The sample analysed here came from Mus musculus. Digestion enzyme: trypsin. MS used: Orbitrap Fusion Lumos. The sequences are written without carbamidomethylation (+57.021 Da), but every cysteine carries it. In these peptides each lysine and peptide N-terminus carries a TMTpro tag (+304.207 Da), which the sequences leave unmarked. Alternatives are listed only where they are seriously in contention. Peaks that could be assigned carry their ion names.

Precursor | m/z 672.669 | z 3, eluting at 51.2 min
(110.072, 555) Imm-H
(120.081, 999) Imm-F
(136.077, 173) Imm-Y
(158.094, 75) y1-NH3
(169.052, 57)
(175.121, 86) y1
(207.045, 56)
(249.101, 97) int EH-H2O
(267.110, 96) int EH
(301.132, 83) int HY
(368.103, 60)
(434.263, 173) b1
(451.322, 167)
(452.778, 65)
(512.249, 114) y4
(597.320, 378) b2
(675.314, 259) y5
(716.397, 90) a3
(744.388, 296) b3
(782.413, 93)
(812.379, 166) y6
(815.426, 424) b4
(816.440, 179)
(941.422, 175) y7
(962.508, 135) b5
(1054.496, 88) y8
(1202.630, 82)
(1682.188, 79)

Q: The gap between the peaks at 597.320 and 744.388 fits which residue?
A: The spacing comes out at 147.068. That corresponds to phenylalanine (F), residue mass 147.068.

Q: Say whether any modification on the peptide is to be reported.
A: No reportable modification.

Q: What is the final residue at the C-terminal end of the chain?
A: Arginine, i.e. R.

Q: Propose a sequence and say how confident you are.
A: EYFAFIEHYYSSR
ID confidence: confident

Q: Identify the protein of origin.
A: TBC1 domain family member 22A (Tbc1d22a, Q8R5A6), residues 255 to 267.

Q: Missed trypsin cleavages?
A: None.

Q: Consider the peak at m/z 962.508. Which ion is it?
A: For m/z 962.508, the assignment is b5: the first 5 residues (EYFAF), charge 1+.

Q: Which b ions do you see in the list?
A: b1, b2, b3, b4 and b5.